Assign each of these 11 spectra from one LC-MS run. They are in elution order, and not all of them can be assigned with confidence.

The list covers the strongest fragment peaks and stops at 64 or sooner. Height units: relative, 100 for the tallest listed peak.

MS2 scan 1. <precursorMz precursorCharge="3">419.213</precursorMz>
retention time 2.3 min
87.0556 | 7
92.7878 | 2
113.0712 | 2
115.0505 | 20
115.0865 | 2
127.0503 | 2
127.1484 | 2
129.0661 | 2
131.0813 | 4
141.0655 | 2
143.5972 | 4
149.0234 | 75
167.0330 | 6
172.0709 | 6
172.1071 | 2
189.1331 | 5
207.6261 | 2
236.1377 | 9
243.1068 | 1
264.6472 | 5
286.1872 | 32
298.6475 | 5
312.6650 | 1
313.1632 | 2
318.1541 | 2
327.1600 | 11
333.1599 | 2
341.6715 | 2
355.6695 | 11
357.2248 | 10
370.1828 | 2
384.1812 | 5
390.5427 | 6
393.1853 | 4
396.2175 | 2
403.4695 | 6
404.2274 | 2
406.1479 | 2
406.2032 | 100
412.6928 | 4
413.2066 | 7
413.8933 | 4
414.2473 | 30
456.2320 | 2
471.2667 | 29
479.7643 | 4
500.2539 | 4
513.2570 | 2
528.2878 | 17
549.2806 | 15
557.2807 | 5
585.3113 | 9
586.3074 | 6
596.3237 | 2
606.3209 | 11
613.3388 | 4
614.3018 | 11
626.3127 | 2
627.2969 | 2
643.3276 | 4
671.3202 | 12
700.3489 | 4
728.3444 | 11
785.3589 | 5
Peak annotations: 189.1331 y1 | 286.1872 y2 | 143.5972 y2++ | 357.2248 y3 | 414.2473 y4 | 207.6261 y4++ | 471.2667 y5 | 236.1377 y5++ | 528.2878 y6 | 264.6472 y6++ | 585.3113 y7 | 549.2806 y14++ | 500.2539 b6 | 557.2807 b7 | 614.3018 b8 | 671.3202 b9 | 728.3444 b10 | 785.3589 b11 | 393.1853 b11++ | 172.1071 y1-NH3 | 341.6715 y9-NH3++ | 370.1828 y10-NH3++ | 141.0655 b2-H2O | 298.6475 b8-H2O++ | 327.1600 b9-H2O++ | 355.6695 b10-H2O++ | 384.1812 b11-H2O++ | 412.6928 b12-H2O++ | 131.0813 a2 | 586.3074 a8 | 643.3276 a9 | 700.3489 a10 | 413.2066 precursor-H2O+++ | 87.0556 int GG-CO | 115.0505 int GG | 129.0661 int GA | 172.0709 int GGG | 243.1068 int GGGA
Proposed sequence: GTGR(+14.02)GGGGGGGGGAPR(+14.02) - 85%; alternatively something unlisted - 15%
Calculated monoisotopic mass: 1254.6177 Da; From protein: Serine/arginine-rich splicing factor 1 (SRSF1, Q07955); Position in protein: 94-109; Precursor neutral mass: 1254.617 Da; Residues the ladder does not order: G1-T2, G3-G6

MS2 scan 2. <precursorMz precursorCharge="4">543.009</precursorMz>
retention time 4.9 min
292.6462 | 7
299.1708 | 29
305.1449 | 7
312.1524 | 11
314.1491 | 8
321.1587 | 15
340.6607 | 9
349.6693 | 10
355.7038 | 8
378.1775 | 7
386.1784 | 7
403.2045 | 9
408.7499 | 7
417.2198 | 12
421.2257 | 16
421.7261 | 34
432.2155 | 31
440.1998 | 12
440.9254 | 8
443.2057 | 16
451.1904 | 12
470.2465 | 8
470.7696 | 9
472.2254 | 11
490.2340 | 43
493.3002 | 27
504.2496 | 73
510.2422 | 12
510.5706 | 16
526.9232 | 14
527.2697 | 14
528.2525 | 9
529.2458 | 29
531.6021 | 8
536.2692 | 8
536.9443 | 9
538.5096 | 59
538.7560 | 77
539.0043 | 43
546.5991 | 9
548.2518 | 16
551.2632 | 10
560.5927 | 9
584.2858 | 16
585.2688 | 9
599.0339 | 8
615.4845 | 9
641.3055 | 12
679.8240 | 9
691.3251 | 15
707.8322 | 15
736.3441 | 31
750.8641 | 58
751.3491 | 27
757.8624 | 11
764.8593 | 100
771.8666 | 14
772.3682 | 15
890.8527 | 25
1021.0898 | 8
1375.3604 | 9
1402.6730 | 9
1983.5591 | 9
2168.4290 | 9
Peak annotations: 403.2045 y4 | 490.2340 y5 | 314.1491 y6++ | 707.8322 y16++ | 472.2254 y16+++ | 736.3441 y17++ | 764.8593 y18++ | 510.2422 y18+++ | 529.2458 y19+++ | 548.2518 y20+++ | 470.2465 b6 | 527.2697 b7 | 584.2858 b8 | 292.6462 b8++ | 641.3055 b9 | 321.1587 b9++ | 349.6693 b10++ | 378.1775 b11++ | 771.8666 b21++ | 560.5927 b22+++ | 386.1784 y4-NH3 | 305.1449 y6-H2O++ | 585.2688 y12-NH3++ | 312.1524 b9-H2O++ | 340.6607 b10-H2O++ | 538.5096 precursor-H2O++++ | 538.7560 precursor-NH3++++ | 539.0043 precursor-NH3++++ isotope | 772.3682 b21++ isotope
Proposed sequence: GR(+28.03)GGGGGGGGGGGGGR(+28.03)GGGGFHSGGNR - 35%; alternatively something unlisted - 65%
Precursor neutral mass: 2168.007 Da

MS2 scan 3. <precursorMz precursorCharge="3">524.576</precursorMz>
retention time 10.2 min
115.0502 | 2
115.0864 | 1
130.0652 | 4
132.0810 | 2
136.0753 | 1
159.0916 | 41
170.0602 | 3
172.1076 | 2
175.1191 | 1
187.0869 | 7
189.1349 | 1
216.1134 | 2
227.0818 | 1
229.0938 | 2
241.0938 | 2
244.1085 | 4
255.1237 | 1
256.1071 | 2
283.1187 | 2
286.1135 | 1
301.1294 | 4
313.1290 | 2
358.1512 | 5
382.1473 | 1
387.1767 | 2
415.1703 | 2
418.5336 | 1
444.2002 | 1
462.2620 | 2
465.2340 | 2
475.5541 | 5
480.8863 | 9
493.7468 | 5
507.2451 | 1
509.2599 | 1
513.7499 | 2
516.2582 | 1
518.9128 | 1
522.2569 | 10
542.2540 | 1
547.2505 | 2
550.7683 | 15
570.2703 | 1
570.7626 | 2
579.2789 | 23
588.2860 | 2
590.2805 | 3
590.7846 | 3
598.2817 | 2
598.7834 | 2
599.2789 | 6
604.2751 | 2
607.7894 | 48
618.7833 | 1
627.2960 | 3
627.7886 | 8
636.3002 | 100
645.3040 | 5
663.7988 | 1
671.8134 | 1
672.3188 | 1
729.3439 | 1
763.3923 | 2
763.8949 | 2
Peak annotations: 175.1191 y1 | 465.2340 y12++ | 493.7468 y13++ | 522.2569 y14++ | 550.7683 y15++ | 579.2789 y16++ | 607.7894 y17++ | 636.3002 y18++ | 729.3439 y19++ | 115.0502 b2 | 301.1294 b3 | 358.1512 b4 | 415.1703 b5 | 542.2540 y15-NH3++ | 570.7626 y16-NH3++ | 599.2789 y17-NH3++ | 627.7886 y18-NH3++ | 283.1187 b3-H2O | 387.1767 a5 | 216.1134 int GW-CO | 229.0938 int GGGG | 244.1085 int GW | 159.0916 imm W
Proposed sequence: GGWGGGGGGGGR(+28.03)GGGGGGGGR - 35%; alternatively something unlisted - 65%
Precursor neutral mass: 1570.706 Da

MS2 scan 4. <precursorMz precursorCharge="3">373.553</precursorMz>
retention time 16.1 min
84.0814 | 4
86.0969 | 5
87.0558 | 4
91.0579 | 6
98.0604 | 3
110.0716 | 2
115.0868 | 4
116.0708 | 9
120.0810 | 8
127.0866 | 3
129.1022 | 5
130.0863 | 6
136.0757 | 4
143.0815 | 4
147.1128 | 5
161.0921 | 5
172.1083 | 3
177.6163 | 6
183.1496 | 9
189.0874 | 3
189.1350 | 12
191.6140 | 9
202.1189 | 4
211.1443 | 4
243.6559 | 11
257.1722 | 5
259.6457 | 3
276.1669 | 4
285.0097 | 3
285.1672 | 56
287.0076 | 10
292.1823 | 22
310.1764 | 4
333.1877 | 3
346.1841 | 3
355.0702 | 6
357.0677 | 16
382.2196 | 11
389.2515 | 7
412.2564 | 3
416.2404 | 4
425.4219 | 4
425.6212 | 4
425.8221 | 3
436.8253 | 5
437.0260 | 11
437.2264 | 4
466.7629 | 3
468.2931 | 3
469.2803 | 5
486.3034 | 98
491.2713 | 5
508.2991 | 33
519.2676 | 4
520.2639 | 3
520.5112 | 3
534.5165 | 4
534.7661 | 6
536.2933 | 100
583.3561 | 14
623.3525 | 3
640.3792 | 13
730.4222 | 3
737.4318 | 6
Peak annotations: 189.1350 y1 | 276.1669 y2 | 389.2515 y3 | 486.3034 y4 | 243.6559 y4++ | 583.3561 y5 | 292.1823 y5++ | 640.3792 y6 | 737.4318 y7 | 285.1672 b3 | 382.2196 b4 | 191.6140 b4++ | 536.2933 b6 | 172.1083 y1-NH3 | 468.2931 y4-H2O | 469.2803 y4-NH3 | 623.3525 y6-NH3 | 519.2676 b6-NH3 | 259.6457 b6-H2O++ | 257.1722 a3 | 508.2991 a6 | 183.1496 int PI-CO | 211.1443 int PI | 86.0969 imm L/I
Proposed sequence: R(+14.02)GGPPGPPISR(+14.02) - 85%; alternatively something unlisted - 15%
Calculated monoisotopic mass: 1117.6356 Da; From protein: Eukaryotic translation initiation factor 4 gamma 1 (EIF4G1, Q04637); Position in protein: 1032-1042; Precursor neutral mass: 1117.637 Da; Residues the ladder does not order: R1-G3

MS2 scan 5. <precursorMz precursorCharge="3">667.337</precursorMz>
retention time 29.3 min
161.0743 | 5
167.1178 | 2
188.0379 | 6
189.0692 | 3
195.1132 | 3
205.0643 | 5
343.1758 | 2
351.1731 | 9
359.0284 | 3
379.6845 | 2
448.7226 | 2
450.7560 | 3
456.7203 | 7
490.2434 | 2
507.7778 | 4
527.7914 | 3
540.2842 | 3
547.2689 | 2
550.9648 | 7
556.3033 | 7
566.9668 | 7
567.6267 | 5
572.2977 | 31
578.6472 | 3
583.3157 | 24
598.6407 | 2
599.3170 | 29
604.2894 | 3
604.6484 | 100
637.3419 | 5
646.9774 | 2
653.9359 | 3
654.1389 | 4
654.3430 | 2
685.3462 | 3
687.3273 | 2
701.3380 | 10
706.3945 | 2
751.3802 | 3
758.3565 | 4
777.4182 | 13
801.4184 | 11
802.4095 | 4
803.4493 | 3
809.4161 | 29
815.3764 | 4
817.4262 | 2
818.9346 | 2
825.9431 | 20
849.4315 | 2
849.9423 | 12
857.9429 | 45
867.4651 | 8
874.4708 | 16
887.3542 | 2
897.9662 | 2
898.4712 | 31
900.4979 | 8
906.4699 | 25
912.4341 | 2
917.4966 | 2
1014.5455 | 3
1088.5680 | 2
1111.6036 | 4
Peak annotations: 490.2434 y4 | 547.2689 y5 | 604.2894 y6 | 701.3380 y7 | 351.1731 y7++ | 758.3565 y8 | 379.6845 y8++ | 815.3764 y9 | 912.4341 y10 | 456.7203 y10++ | 809.4161 y18++ | 857.9429 y19++ | 572.2977 y19+++ | 906.4699 y20++ | 604.6484 y20+++ | 189.0692 b2 | 1088.5680 b12 | 540.2842 y6-CH4SO | 637.3419 y7-CH4SO | 751.3802 y9-CH4SO | 777.4182 y18-CH4SO++ | 825.9431 y19-CH4SO++ | 849.4315 y19-NH3++ | 874.4708 y20-CH4SO++ | 161.0743 a2
Proposed sequence: GMPPPLR(+14.02)GGPGGPGGPGGPM(+15.99)GR(+14.02) - 35%; alternatively something unlisted - 65%
Precursor neutral mass: 1998.989 Da

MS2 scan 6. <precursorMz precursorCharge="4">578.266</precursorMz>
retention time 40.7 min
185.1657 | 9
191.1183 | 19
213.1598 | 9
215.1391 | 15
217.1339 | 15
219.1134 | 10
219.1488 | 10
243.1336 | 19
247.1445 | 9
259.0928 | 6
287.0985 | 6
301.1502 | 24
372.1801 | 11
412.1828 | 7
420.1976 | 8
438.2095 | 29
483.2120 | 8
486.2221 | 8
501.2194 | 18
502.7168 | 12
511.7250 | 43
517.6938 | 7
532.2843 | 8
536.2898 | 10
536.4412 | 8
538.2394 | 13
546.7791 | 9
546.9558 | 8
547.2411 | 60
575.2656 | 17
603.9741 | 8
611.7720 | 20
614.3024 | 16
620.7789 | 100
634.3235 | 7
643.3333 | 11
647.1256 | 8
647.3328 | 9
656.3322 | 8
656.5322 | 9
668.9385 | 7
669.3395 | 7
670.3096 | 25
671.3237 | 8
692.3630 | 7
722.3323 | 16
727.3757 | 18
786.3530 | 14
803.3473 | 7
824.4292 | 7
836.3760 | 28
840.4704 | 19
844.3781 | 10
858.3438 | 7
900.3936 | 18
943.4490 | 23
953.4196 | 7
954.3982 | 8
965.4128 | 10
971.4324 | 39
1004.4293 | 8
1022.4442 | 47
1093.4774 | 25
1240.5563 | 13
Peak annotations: 301.1502 y3 | 438.2095 y4 | 575.2656 y5 | 722.3323 y6 | 836.3760 y7 | 965.4128 y8 | 483.2120 y8++ | 1022.4442 y9 | 511.7250 y9++ | 1093.4774 y10 | 547.2411 y10++ | 1240.5563 y11 | 620.7789 y11++ | 670.3096 y12++ | 243.1336 b2 | 372.1801 b3 | 501.2194 b4 | 614.3024 b5 | 671.3237 b6 | 786.3530 b7 | 900.3936 b8 | 971.4324 b9 | 420.1976 y4-H2O | 1004.4293 y9-H2O | 502.7168 y9-H2O++ | 538.2394 y10-H2O++ | 611.7720 y11-H2O++ | 953.4196 b9-H2O | 954.3982 b9-NH3 | 215.1391 a2 | 643.3333 a6 | 191.1183 int FA-CO | 219.1134 int FA | 219.1488 int VF-CO | 247.1445 int VF | 259.0928 int EE | 287.0985 int GDN
Proposed sequence: IEEELGDNAVFAGENFHHGD(-18.01)K - 85%; alternatively something unlisted - 15%
Calculated monoisotopic mass: 2309.0349 Da; From protein: Enolase 1 (ENO1, P00924); Position in protein: 416-436; Precursor neutral mass: 2309.035 Da; Residues the ladder does not order: I1-E2, G19-K21

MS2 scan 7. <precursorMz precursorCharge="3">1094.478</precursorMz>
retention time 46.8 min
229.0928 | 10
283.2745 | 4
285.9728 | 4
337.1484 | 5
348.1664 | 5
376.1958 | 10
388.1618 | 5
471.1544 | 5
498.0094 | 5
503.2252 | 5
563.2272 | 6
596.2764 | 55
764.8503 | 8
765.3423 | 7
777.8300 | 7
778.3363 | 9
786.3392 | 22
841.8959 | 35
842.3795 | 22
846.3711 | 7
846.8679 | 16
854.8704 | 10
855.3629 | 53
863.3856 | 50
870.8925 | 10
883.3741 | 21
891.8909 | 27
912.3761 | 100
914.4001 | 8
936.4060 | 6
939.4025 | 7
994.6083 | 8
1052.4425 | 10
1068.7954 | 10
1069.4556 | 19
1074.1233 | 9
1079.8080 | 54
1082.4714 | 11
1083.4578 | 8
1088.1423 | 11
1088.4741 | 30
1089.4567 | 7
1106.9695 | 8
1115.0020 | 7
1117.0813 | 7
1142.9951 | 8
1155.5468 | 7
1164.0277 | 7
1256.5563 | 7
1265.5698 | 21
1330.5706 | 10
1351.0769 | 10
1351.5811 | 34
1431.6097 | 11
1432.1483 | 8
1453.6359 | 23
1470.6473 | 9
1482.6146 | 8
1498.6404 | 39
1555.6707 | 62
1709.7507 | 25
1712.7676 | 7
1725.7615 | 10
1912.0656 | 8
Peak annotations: 376.1958 y4 | 596.2764 y6 | 855.3629 y9 | 912.3761 y10 | 870.8925 y18++ | 1265.5698 y27++ | 1351.5811 y29++ | 229.0928 b3 | 1052.4425 b11 | 1453.6359 b31++ | 1106.9695 y24-NH3++ | 1256.5563 y27-H2O++ | 563.2272 b6-NH3 | 1088.4741 precursor-H2O+++ | 503.2252 int PGSNF
Proposed sequence: GGNFGFGDSRGGGGNFGP(+15.99)GPGSNFRGGSDGYGSGR - 20%; alternatively GGNFGFGDSRGGGGNFGPGP(+15.99)GSNFRGGSDGYGSGR - 20%; alternatively something unlisted - 60%
The site of the modification is ambiguous.
Precursor neutral mass: 3280.412 Da

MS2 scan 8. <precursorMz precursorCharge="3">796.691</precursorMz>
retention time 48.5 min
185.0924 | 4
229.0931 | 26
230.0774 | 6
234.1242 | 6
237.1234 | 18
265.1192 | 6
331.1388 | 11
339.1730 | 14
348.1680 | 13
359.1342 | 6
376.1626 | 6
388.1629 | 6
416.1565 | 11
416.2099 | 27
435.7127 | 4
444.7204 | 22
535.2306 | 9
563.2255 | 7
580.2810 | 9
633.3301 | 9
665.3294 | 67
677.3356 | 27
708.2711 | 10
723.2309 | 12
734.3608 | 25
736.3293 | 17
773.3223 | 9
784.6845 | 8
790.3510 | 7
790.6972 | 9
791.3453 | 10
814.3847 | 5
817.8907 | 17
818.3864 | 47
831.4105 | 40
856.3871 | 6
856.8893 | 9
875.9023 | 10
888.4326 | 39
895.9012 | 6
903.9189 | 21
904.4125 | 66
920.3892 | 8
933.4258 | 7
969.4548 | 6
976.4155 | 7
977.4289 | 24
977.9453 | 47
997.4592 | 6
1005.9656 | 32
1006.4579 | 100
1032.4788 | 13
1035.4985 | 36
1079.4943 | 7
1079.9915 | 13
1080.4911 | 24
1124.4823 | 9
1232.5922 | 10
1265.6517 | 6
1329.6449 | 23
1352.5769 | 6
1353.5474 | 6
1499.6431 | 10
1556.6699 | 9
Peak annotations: -
Proposed sequence: no reliable match
Precursor neutral mass: 2387.051 Da

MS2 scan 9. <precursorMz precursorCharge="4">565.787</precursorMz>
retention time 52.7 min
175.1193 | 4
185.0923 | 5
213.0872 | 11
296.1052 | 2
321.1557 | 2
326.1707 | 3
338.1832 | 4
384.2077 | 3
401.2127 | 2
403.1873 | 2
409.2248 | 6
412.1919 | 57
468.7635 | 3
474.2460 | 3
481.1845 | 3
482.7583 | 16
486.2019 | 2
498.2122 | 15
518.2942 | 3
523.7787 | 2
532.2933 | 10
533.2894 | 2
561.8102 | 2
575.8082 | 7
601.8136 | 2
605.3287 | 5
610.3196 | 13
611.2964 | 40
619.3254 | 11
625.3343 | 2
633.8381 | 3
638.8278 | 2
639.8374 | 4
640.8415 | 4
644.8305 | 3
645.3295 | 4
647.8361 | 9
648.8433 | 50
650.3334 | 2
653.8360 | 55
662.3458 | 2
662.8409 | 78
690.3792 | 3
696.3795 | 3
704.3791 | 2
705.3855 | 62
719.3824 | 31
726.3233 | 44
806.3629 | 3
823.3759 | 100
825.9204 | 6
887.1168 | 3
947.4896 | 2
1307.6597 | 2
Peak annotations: 175.1193 y1 | 338.1832 y2 | 498.2122 y3 | 611.2964 y4 | 726.3233 y5 | 823.3759 y6 | 412.1919 y6++ | 409.2248 b7++ | 482.7583 b8++ | 532.2933 b9++ | 575.8082 b10++ | 384.2077 b10+++ | 619.3254 b11++ | 662.8409 b12++ | 719.3824 b13++ | 321.1557 y2-NH3 | 481.1845 y3-NH3 | 403.1873 y6-H2O++ | 947.4896 b8-NH3 | 474.2460 b8-NH3++ | 523.7787 b9-NH3++ | 610.3196 b11-H2O++ | 1307.6597 b12-NH3 | 653.8360 b12-H2O++ | 185.0923 int PD-CO | 213.0872 int PD | 326.1707 int LPD | 486.2019 int PDIC(+57.02)
Proposed sequence: SR(+28.03)GRGFQFVSSSLPDIC(+57.02)YR - 40%; alternatively SRGR(+28.03)GFQFVSSSLPDIC(+57.02)YR - 40%; alternatively something unlisted - 20%
The site of the modification is ambiguous.
From protein: Isoform 5 of CCHC-type zinc finger nucleic acid binding protein (CNBP, P62633-5); Position in protein: 31-49; Precursor neutral mass: 2259.119 Da

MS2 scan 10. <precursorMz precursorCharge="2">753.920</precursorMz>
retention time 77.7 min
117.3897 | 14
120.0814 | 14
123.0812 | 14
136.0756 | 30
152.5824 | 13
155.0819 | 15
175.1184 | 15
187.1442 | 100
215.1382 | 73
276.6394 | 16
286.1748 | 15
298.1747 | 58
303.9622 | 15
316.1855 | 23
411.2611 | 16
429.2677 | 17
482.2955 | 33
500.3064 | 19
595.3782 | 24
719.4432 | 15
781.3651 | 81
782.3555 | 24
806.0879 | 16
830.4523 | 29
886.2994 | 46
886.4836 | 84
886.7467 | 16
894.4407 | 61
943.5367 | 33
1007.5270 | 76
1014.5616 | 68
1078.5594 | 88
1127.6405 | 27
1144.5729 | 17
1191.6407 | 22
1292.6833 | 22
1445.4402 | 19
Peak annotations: 175.1184 y1 | 781.3651 y5 | 894.4407 y6 | 1007.5270 y7 | 1078.5594 y8 | 1191.6407 y9 | 1292.6833 y10 | 215.1382 b2 | 316.1855 b3 | 429.2677 b4 | 500.3064 b5 | 1014.5616 y8-CH4SO | 298.1747 b3-H2O | 411.2611 b4-H2O | 482.2955 b5-H2O | 595.3782 b6-H2O | 187.1442 a2 | 286.1748 int TLA
Proposed sequence: TLTLALIW(+31.99)QLM(+15.99)R - 85%; alternatively something unlisted - 15%
Calculated monoisotopic mass: 1505.8276 Da; From protein: Plastin-2 (LCP1, P13796); Position in protein: 489-500; Precursor neutral mass: 1505.825 Da; Residues the ladder does not order: T1-L2, W8-M11

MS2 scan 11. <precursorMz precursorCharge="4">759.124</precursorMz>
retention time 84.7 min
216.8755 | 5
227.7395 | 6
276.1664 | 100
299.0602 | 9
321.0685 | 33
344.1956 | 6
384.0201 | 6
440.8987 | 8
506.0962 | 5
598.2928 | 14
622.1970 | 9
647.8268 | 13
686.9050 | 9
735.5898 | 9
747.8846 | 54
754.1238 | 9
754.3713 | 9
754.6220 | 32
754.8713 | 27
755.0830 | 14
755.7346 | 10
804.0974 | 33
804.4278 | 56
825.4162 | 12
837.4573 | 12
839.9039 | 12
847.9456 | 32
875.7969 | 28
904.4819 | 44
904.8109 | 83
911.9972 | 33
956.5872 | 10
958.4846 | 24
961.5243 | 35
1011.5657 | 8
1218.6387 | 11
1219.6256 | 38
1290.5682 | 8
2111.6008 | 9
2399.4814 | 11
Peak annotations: 276.1664 y2 | 598.2928 y11++ | 647.8268 y12++ | 747.8846 y14++ | 804.4278 y15++ | 847.9456 y16++ | 911.9972 y17++ | 961.5243 y18++ | 755.0830 y21+++ | 804.0974 y22+++ | 904.4819 y25+++ | 321.0685 b2 | 622.1970 b5 | 754.1238 precursor-H2O++++ | 754.3713 precursor-NH3++++ | 754.6220 precursor-NH3++++ isotope | 754.8713 precursor-NH3++++ 2nd isotope | 904.8109 y25+++ isotope
Proposed sequence: C(+57.02)C(+57.02)SDVFNQVVKSISIVGSYVGNRADTR selected as M+2 - 90%
Calculated monoisotopic mass: 3030.4651 Da; From protein: Alcohol dehydrogenase 1 (ADH1, P00330); Position in protein: 277-303; Precursor neutral mass: 3032.467 Da (M+2 peak); Residues the ladder does not order: S3-V5, N7-V9, S14-I15, G17-D25, T26-R27

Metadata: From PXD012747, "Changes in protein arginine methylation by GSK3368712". The sample was obtained from Homo sapiens. The peptides come from proteins digested with trypsin. Fragmentation was done with HCD.